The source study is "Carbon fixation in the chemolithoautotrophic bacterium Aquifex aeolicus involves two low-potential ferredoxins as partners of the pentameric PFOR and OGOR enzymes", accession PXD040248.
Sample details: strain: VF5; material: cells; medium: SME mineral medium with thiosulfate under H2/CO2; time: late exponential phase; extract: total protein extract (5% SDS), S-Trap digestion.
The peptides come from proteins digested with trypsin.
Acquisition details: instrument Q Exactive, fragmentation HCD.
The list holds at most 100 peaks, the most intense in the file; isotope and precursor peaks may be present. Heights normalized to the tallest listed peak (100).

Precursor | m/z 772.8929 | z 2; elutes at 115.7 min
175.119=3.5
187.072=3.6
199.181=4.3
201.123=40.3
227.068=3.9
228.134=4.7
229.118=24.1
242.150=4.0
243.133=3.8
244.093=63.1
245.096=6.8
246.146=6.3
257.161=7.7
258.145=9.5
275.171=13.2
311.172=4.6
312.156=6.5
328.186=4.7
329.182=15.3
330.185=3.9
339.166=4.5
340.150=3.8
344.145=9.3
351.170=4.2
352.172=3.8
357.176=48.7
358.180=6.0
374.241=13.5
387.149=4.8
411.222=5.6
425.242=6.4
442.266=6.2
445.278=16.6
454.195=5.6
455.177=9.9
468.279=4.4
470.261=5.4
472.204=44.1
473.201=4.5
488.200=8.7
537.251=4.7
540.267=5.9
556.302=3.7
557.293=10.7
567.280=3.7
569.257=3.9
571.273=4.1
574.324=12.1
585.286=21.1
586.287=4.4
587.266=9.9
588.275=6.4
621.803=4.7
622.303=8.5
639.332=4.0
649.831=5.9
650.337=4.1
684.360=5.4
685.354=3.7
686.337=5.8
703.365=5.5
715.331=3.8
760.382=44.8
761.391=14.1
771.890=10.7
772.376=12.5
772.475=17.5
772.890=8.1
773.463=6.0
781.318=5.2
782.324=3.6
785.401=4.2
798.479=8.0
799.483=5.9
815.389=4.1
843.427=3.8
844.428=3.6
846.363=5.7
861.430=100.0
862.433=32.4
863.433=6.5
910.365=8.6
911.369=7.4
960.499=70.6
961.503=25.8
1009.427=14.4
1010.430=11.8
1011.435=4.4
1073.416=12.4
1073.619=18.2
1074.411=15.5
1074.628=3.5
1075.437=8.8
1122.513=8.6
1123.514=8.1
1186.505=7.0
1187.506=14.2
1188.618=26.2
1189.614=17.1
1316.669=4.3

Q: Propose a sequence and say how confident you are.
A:
1. DLQDLVTGEEAVQK 0.99

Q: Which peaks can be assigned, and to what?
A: int(GE) 187.07 | a2+ 201.12 | int(VQ) 228.13 | b2+ 229.12 | int(LQ) 242.15 | int(QD) 244.09 | int(QD) iso1 245.10 | y2-H2O+ 257.16 | y2-NH3+ 258.15 | y2+ 275.17 | int(DLV) 328.19 | a3+ 329.18 | a3+ iso1 330.19 | b3-H2O+ 339.17 | b3-NH3+ 340.15 | b3+ 357.18 | b3+ iso1 358.18 | y3+ 374.24 | int(GEEA) 387.15 | y4+ 445.28 | b4-H2O+ 454.20 | b4-NH3+ 455.18 | int(LQDL) 470.26 | b4+ 472.20 | y5-H2O+ 556.30 | y5-NH3+ 557.29 | b5-H2O+ 567.28 | y5+ 574.32 | b5+ 585.29 | b5+ iso1 586.29 | y12-H2O++ 649.83 | y12-H2O++ iso1 650.34 | b6+ 684.36 | y6-H2O+ 685.35 | y6-NH3+ 686.34 | y6+ 703.37 | y7+ 760.38 | y7+ iso1 761.39 | p++ 772.89 | b7+ 785.40 | y8-H2O+ 843.43 | y8-H2O+ iso1 844.43 | y8+ 861.43 | y8+ iso1 862.43 | y8+ iso2 863.43 | y9+ 960.50 | y9+ iso1 961.50 | y11+ 1188.62 | y11+ iso1 1189.61 | y12+ 1316.67